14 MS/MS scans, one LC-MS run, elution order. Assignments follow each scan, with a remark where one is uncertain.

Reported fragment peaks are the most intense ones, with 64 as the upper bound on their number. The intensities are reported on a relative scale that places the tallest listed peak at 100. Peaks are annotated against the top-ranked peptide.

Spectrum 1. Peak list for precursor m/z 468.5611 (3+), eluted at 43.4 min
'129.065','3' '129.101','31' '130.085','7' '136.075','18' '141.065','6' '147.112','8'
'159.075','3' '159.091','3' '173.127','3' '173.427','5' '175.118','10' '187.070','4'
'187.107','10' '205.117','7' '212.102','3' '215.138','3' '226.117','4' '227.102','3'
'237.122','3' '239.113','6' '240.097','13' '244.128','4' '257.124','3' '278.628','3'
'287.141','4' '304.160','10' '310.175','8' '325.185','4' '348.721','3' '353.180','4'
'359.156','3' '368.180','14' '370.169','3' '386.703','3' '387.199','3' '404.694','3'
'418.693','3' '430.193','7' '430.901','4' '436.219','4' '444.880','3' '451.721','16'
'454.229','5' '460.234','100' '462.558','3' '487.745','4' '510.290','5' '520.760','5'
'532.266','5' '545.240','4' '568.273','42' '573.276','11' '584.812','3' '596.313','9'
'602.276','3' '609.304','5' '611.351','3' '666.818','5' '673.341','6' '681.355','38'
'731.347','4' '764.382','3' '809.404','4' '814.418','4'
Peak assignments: 129.101 -> y1-H2O, 130.085 -> y1-NH3, 136.075 -> immonium Y, 147.112 -> y1, 159.075 -> a2, 187.070 -> b2, 310.175 -> y2, 430.193 -> b4, 444.880 -> y10+++, 462.558 -> precursor-H2O+++, 487.745 -> y7++, 510.290 -> y4, 609.304 -> y9++, 666.818 -> y10++
Leading candidate: ADKDDK(+58.01)YTVYK
Reliability: speculative

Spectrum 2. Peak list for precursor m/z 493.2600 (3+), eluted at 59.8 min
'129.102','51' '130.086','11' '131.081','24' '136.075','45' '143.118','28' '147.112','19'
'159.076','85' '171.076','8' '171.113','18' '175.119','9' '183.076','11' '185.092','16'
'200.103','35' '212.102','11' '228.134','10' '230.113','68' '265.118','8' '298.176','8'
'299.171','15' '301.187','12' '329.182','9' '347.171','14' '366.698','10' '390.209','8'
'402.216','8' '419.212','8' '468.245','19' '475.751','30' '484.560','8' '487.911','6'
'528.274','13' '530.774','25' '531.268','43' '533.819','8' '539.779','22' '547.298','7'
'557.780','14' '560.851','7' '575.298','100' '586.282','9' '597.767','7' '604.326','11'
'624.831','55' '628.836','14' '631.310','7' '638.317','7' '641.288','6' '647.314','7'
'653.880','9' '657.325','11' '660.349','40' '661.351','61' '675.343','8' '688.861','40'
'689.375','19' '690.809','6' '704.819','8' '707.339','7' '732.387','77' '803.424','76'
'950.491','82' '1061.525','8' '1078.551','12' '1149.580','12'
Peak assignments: 129.102 -> y1-H2O, 130.086 -> y1-NH3, 131.081 -> a2, 143.118 -> int(AV-CO), 147.112 -> y1, 159.076 -> b2, 171.113 -> int(AV), 200.103 -> int(AQ), 212.102 -> b3-H2O, 228.134 -> int(GAV), 230.113 -> b3, 299.171 -> int(VAQ), 301.187 -> a4, 329.182 -> b4, 347.171 -> int(AQF), 366.698 -> y7++, 402.216 -> y8++, 475.751 -> y9++, 528.274 -> b6, 530.774 -> y10-H2O++, 531.268 -> y10-NH3++, 539.779 -> y10++, 575.298 -> y11++, 604.326 -> y5, 624.831 -> y12++, 660.349 -> y13++, 661.351 -> y6, 675.343 -> b7, 688.861 -> y14++, 732.387 -> y7, 803.424 -> y8, 950.491 -> y9, 1061.525 -> y10-NH3, 1078.551 -> y10, 1149.580 -> y11
Leading candidate: TGAVAQFAAGGK(+58.01)DVK
Reliability: tentative

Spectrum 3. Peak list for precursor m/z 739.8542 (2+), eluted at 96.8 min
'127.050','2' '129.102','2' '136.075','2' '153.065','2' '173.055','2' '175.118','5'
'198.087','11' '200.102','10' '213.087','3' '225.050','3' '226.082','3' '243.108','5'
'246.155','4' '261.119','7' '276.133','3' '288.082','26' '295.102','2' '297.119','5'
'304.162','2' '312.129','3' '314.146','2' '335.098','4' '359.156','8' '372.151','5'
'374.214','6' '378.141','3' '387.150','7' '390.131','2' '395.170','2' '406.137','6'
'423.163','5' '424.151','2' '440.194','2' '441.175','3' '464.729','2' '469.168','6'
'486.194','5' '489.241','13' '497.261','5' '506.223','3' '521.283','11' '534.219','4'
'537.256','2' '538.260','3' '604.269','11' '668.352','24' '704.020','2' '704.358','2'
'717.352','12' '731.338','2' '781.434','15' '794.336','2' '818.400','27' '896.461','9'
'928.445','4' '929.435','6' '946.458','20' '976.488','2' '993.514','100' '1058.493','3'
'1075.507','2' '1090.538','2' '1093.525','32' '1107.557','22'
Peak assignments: 173.055 -> b2, 175.118 -> y1, 200.102 -> int(AQ), 213.087 -> int(PD), 226.082 -> b3-H2O, 243.108 -> int(QN), 246.155 -> y2, 276.133 -> int(FQ), 314.146 -> int(AQN), 372.151 -> b4, 374.214 -> y3, 469.168 -> b5-NH3, 486.194 -> b5, 497.261 -> y8++, 521.283 -> y4, 668.352 -> y5, 731.338 -> precursor-NH3++, 781.434 -> y6, 794.336 -> b8-NH3, 896.461 -> y7, 976.488 -> y8-NH3, 993.514 -> y8, 1090.538 -> y9-NH3, 1107.557 -> y9
Leading candidate: (+27.99)-GSAQNPDIFFQAR
Reliability: tentative
Competing matches: GS(+27.99)AQNPDIFFQAR (speculative)

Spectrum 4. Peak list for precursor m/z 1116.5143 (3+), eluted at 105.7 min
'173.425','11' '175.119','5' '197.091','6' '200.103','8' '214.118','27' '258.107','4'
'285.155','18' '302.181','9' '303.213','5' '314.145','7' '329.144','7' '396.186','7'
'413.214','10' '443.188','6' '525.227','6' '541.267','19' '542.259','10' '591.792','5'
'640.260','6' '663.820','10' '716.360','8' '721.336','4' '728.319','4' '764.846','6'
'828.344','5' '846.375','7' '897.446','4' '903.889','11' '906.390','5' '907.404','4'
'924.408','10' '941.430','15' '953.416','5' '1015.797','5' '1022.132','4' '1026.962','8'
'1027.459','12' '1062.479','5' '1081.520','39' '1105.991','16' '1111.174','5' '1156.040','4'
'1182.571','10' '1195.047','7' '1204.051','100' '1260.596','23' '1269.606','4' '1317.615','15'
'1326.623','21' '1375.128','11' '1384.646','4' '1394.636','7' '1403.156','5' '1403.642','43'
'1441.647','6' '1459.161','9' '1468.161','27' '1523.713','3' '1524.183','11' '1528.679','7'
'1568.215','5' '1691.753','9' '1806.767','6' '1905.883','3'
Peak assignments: 175.119 -> y1, 197.091 -> b2-NH3, 200.103 -> int(AQ), 214.118 -> b2, 258.107 -> int(QE), 285.155 -> b3, 303.213 -> y2, 314.145 -> int(NAQ), 329.144 -> int(AQE), 396.186 -> b4-NH3, 413.214 -> b4, 443.188 -> int(NAQE), 525.227 -> b5-NH3, 541.267 -> y10++, 542.259 -> b5, 591.792 -> y11++, 663.820 -> y13++, 721.336 -> y14++, 764.846 -> y15++, 828.344 -> b8, 846.375 -> y16++, 897.446 -> y8, 903.889 -> y17++, 924.408 -> b9-NH3, 941.430 -> b9, 953.416 -> y18++, 1026.962 -> y19++, 1027.459 -> y19++ M+1, 1062.479 -> y20++, 1081.520 -> y10, 1105.991 -> y21++, 1182.571 -> y11, 1195.047 -> y23-H2O++, 1204.051 -> y23++, 1260.596 -> y24++, 1269.606 -> y12, 1317.615 -> y25++, 1326.623 -> y13, 1375.128 -> y26++, 1394.636 -> y27-H2O++, 1403.642 -> y27++, 1441.647 -> y14, 1459.161 -> y28-H2O++, 1468.161 -> y28++, 1528.679 -> y15, 1691.753 -> y16, 1806.767 -> y17
Leading candidate: VNAQEGN(+0.98)NLPVSAFVDYSDGSTPSGSSAYEKR
Reliability: good
Protein: Pyruvate:ferredoxin oxidoreductase (nifJ, A0A3E2VL12)
Order taken from the database: V1-N2, P10-V11, P23-S24, G25-E30

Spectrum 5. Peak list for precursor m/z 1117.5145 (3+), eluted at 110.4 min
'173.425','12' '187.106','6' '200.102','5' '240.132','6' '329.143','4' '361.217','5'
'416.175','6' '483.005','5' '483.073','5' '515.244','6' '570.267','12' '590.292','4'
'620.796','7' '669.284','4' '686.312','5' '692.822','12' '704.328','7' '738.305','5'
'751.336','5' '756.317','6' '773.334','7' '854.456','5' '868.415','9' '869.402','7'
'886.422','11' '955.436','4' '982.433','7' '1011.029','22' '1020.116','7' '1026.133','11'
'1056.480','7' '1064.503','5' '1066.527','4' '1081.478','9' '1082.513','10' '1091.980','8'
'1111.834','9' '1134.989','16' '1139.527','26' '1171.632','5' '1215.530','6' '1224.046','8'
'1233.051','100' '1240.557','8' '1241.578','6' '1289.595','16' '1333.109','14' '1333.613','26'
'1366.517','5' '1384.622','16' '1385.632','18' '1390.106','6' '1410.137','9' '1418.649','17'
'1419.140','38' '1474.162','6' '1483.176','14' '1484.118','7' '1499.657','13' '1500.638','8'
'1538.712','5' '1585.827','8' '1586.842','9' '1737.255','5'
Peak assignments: 187.106 -> b2, 200.102 -> int(AQ), 240.132 -> b3-H2O, 329.143 -> int(AQE), 361.217 -> y2, 416.175 -> int(SAQE), 515.244 -> b5, 570.267 -> y10++, 620.796 -> y11++, 669.284 -> b7-NH3, 686.312 -> b7, 692.822 -> y13++, 756.317 -> b8-NH3, 773.334 -> b8, 868.415 -> b9-H2O, 869.402 -> b9-NH3, 886.422 -> b9, 955.436 -> y8, 982.433 -> y18++, 1111.834 -> precursor-NH3+++, 1134.989 -> y21++, 1139.527 -> y10, 1224.046 -> y23-H2O++, 1233.051 -> y23++, 1240.557 -> y11, 1289.595 -> y24++, 1333.109 -> y25++, 1333.613 -> y25++ M+1, 1384.622 -> y13, 1385.632 -> y13 M+1, 1390.106 -> y26++, 1410.137 -> y27-NH3++, 1418.649 -> y27++, 1419.140 -> y27++ M+1, 1474.162 -> y28-H2O++, 1483.176 -> y28++, 1499.657 -> y14
Leading candidate: VSAQEGNSLPVSAFSDYVDGSTPSGSSAYEK(+58.01)R
Reliability: tentative

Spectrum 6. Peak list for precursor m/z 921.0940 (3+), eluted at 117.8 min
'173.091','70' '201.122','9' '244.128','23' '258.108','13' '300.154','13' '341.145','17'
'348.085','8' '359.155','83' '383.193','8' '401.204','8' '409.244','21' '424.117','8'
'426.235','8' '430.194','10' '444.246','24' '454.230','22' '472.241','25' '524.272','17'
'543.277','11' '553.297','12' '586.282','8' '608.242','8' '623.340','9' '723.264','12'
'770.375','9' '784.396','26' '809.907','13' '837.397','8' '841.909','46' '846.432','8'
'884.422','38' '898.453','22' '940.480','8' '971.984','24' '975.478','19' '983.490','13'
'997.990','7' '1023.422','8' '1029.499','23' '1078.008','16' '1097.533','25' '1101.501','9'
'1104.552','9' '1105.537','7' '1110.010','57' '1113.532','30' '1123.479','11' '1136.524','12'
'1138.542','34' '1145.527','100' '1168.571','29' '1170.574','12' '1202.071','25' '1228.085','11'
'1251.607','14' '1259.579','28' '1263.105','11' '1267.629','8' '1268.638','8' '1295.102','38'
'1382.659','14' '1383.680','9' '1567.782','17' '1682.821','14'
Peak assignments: 173.091 -> b2, 244.128 -> b3, 258.108 -> int(AAD), 300.154 -> int(ADI), 341.145 -> b4-H2O, 348.085 -> int(AC[+58.0055]D), 359.155 -> b4, 409.244 -> y3, 424.117 -> int(C[+58.0055]DF), 444.246 -> a5, 454.230 -> b5-H2O, 472.241 -> b5, 524.272 -> y4, 543.277 -> b6, 623.340 -> y5, 770.375 -> y6, 784.396 -> y14++, 809.907 -> y15-CH4SO++, 841.909 -> y15++, 884.422 -> y7, 898.453 -> y16++, 971.984 -> y17++, 983.490 -> y8, 1029.499 -> y18++, 1078.008 -> y19-CH4SO++, 1097.533 -> y9, 1101.501 -> y19-NH3++, 1110.010 -> y19++, 1113.532 -> y20-CH4SO++, 1136.524 -> y20-H2O++, 1145.527 -> y20++, 1168.571 -> y10, 1202.071 -> y21++, 1259.579 -> y22++, 1263.105 -> y23-CH4SO++, 1267.629 -> y11, 1268.638 -> y11 M+1, 1295.102 -> y23++, 1382.659 -> y12, 1567.782 -> y14, 1682.821 -> y15
Leading candidate: TAADIAC[+58.0055]DFLN[+0.9840]GKDVANVNM[+15.9949]VDYVK
Reliability: good
Protein: D-galactose/methyl-galactoside binding periplasmic protein MglB (CLOSTASPAR_03035, C0D198)

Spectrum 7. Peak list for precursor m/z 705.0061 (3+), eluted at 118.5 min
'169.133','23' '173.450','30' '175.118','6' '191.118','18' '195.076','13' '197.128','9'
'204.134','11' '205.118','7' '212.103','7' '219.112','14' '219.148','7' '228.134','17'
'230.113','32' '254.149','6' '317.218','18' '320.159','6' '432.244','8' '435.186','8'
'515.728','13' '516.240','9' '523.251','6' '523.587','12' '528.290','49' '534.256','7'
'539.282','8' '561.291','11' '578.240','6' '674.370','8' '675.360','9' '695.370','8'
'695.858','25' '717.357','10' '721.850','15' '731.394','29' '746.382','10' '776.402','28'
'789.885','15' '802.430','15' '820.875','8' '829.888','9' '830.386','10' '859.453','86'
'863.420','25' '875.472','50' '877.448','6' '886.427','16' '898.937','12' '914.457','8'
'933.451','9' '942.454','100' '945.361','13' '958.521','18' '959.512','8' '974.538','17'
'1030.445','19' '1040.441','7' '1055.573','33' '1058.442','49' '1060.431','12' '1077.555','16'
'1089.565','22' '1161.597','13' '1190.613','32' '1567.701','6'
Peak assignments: 169.133 -> int(PV-CO), 191.118 -> int(AF-CO), 197.128 -> int(PV), 204.134 -> y2, 212.103 -> b2-H2O, 219.112 -> int(AF), 228.134 -> int(VGA), 230.113 -> b2, 254.149 -> int(PVG), 317.218 -> y3, 432.244 -> y4, 528.290 -> y11++, 561.291 -> y5, 674.370 -> y6, 731.394 -> y7, 789.885 -> y16++, 802.430 -> y8, 859.453 -> y9, 863.420 -> y17++, 898.937 -> y18++, 933.451 -> y19-H2O++, 942.454 -> y19++, 945.361 -> b9, 958.521 -> y10, 1030.445 -> a10, 1055.573 -> y11, 1058.442 -> b10
Leading candidate: TQSAFSEDGLPVGAGLEDLGK plus a sodium ion in place of a proton (+21.982 Da), site not determined
Reliability: good

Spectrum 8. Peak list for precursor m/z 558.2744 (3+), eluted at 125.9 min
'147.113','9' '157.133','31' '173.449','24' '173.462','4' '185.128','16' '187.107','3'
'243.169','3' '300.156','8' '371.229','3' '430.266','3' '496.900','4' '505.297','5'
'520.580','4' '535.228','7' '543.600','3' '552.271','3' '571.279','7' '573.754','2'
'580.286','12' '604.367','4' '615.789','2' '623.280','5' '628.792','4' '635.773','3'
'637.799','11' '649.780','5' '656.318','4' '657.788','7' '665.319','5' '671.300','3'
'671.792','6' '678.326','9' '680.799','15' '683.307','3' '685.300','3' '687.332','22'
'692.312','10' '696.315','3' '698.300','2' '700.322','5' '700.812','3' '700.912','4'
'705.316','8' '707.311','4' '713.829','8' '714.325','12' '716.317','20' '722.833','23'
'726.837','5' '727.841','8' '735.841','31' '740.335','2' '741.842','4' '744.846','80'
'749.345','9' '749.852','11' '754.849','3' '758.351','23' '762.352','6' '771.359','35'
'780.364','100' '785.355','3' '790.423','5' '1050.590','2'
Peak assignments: none made
Leading candidate: no confident match

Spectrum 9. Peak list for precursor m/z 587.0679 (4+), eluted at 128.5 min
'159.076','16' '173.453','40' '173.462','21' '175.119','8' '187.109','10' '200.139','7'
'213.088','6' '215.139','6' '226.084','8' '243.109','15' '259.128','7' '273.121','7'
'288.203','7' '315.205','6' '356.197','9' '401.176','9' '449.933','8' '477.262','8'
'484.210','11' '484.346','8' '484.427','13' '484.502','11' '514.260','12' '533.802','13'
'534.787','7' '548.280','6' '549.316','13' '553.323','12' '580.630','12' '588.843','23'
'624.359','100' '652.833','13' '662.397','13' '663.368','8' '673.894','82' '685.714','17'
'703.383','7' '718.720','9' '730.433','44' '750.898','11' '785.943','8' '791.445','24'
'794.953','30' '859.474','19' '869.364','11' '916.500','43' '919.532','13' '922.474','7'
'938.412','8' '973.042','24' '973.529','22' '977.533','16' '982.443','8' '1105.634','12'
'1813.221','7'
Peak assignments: 159.076 -> b2, 175.119 -> y1, 243.109 -> int(NQ), 273.121 -> b3, 288.203 -> y2, 315.205 -> int(K(+58.01)K), 401.176 -> b4, 514.260 -> b5, 549.316 -> y4, 553.323 -> y8++, 588.843 -> y9++, 624.359 -> y10++, 662.397 -> y5, 673.894 -> y11++, 730.433 -> y12++, 785.943 -> y13-H2O++, 791.445 -> y6, 794.953 -> y13++, 859.474 -> y14++, 869.364 -> b8-NH3, 916.500 -> y15++, 919.532 -> y7, 973.042 -> y16++, 982.443 -> b9-NH3, 1105.634 -> y8
Leading candidate: SANQLNEELVAAK(+58.01)KELFNLR
Reliability: tentative
Competing matches: SANQLNEELVAAKK(+58.01)ELFNLR (speculative)

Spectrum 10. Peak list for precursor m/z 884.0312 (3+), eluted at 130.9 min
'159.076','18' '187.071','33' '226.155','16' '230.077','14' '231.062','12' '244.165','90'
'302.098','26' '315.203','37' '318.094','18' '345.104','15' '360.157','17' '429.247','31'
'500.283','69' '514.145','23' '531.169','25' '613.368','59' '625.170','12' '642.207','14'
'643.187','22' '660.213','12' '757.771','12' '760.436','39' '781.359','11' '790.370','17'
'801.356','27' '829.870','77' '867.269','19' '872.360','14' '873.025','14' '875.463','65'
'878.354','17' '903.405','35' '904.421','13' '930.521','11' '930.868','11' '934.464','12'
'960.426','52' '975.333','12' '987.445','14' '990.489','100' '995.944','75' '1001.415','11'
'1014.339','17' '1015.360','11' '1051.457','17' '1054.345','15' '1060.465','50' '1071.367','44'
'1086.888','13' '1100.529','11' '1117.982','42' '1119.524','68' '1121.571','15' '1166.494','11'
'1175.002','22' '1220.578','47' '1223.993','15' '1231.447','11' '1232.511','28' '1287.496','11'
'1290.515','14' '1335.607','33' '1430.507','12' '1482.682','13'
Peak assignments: none made
Leading candidate: no reliable match

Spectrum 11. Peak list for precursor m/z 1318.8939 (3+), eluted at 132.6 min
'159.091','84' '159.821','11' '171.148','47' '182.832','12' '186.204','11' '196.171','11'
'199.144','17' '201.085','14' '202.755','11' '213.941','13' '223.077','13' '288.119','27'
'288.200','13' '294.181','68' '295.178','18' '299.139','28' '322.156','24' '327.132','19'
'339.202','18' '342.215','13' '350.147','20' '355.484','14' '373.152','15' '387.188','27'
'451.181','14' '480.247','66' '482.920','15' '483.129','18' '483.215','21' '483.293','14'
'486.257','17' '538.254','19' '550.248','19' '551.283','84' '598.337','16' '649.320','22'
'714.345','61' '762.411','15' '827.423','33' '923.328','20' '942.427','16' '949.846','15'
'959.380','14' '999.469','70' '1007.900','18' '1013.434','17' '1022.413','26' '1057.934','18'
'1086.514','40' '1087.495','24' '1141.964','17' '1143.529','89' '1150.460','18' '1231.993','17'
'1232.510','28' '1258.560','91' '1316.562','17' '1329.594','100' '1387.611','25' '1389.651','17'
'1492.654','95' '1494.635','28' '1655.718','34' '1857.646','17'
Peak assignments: none made
Leading candidate: unknown

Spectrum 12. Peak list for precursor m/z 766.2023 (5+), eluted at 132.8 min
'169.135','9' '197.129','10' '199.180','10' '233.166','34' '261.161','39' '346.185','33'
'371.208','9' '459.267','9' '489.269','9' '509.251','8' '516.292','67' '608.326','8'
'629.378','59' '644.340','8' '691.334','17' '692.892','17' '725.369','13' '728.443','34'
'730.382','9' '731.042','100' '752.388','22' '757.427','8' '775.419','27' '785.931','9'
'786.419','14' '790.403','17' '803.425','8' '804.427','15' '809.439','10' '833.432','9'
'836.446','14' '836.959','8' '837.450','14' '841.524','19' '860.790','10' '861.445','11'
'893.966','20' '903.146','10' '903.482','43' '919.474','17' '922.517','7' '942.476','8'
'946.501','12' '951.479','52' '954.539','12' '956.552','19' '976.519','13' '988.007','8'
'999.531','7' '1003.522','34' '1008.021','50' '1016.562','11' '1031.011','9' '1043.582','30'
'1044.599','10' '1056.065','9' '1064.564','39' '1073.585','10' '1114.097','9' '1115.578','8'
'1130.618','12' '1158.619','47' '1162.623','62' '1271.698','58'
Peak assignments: 371.208 -> y3, 644.340 -> b15++, 692.892 -> y12++, 775.419 -> y21+++, 785.931 -> y14++, 833.432 -> b9, 836.446 -> y15++, 893.966 -> y16++, 919.474 -> y17-CH4SO++, 942.476 -> y17-H2O++, 946.501 -> b10, 951.479 -> y17++, 1003.522 -> b11, 1008.021 -> y18++, 1056.065 -> y19-NH3++, 1064.564 -> y19++, 1114.097 -> y20++, 1115.578 -> y10, 1130.618 -> y21-CH4SO++, 1162.623 -> y21++, 1271.698 -> y11
Leading candidate: AAYSSGKPALGVGAGNTPVIIDDTADIRM(+15.99)AVNSIIHSK picked at isotope +1
Reliability: good
Protein: Aldehyde-alcohol dehydrogenase (adhE, A0A3E2V859)
Order taken from the database: A1-A9, V12-G15, N16-T17, A25-D26, M29-I35, H36-K38

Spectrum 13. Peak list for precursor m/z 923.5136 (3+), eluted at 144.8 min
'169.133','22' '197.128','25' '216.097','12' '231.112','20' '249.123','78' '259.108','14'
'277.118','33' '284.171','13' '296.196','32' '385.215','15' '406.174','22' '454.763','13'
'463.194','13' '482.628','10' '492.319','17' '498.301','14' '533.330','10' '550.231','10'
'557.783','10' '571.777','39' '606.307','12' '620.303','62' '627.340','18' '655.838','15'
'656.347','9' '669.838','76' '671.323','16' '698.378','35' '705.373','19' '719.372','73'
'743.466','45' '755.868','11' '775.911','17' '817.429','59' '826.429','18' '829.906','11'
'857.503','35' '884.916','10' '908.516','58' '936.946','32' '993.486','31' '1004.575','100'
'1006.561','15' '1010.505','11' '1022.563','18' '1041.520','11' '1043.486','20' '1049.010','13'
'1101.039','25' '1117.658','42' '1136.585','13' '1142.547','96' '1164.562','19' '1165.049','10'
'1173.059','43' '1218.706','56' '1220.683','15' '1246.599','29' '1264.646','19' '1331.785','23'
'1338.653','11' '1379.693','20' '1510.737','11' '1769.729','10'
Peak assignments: 169.133 -> int(VP-CO), 197.128 -> int(VP), 296.196 -> int(VPV), 533.330 -> y5, 571.777 -> b10++, 620.303 -> b11++, 669.838 -> b12++, 719.372 -> b13++, 743.466 -> y7, 775.911 -> b14++, 817.429 -> b15-H2O++, 826.429 -> b15++, 857.503 -> y8, 1004.575 -> y9, 1043.486 -> b9, 1117.658 -> y10, 1142.547 -> b10, 1218.706 -> y11, 1331.785 -> y12, 1338.653 -> b12
Leading candidate: GVVDHYK(+58.01)GEVPVVITIFNPLTTAIK
Reliability: fair

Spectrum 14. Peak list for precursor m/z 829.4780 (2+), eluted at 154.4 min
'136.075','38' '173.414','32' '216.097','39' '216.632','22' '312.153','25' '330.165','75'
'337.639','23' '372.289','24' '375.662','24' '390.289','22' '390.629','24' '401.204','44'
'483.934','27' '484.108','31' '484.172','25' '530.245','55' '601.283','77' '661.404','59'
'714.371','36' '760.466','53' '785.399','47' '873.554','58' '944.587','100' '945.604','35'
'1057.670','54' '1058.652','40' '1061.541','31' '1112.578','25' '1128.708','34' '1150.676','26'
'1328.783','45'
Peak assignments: 312.153 -> b3-H2O, 330.165 -> b3, 401.204 -> b4, 530.245 -> b5, 601.283 -> b6, 661.404 -> y6, 714.371 -> b7, 760.466 -> y7, 785.399 -> b8, 873.554 -> y8, 944.587 -> y9, 1057.670 -> y10, 1128.708 -> y11, 1328.783 -> y13
Leading candidate: (+27.99)-TTVAEALALVTGVTKR
Reliability: good
Protein: Elongation factor G (WMQ36_20370, A0ABV1DAC9)
Order taken from the database: T1-V3, T11-R16

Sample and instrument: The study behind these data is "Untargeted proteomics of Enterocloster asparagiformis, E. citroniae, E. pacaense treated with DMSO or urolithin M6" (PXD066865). Enzyme used for proteolysis: trypsin. The instrument in this experiment was Orbitrap Fusion.